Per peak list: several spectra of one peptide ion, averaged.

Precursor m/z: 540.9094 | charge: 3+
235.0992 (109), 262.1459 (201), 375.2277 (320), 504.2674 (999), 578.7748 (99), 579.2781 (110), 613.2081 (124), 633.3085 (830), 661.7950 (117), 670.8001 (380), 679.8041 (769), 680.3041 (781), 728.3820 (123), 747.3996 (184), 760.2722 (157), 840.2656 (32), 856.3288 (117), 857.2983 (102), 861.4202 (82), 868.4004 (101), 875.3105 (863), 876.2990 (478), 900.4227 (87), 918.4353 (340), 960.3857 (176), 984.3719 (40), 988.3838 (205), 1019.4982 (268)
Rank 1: DFDSHTGDLEEISR
Chance of being right: 0.99
Modified residues: none | Source protein: Photosystem I P700 chlorophyll a apoprotein A1 (psaA, P04966) | Location: 56-69
Assigned peaks: {"504.2674": "y4", "875.3105": "b8", "633.3085": "y5", "680.3041": "y12 2+ M+1", "679.8041": "y12 2+", "876.2990": "b8 M+1", "670.8001": "y12-H2O 2+", "918.4353": "y8", "375.2277": "y3", "1019.4982": "y9", "988.3838": "b9", "262.1459": "y2", "960.3857": "a9", "760.2722": "b7", "728.3820": "y6-H2O", "579.2781": "y10 2+ M+1", "235.0992": "a2", "857.2983": "b8-H2O", "578.7748": "y10 2+", "900.4227": "y8-H2O", "861.4202": "y7"}

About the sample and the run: Taxonomy: Zea mays. Precursors were fragmented using CID.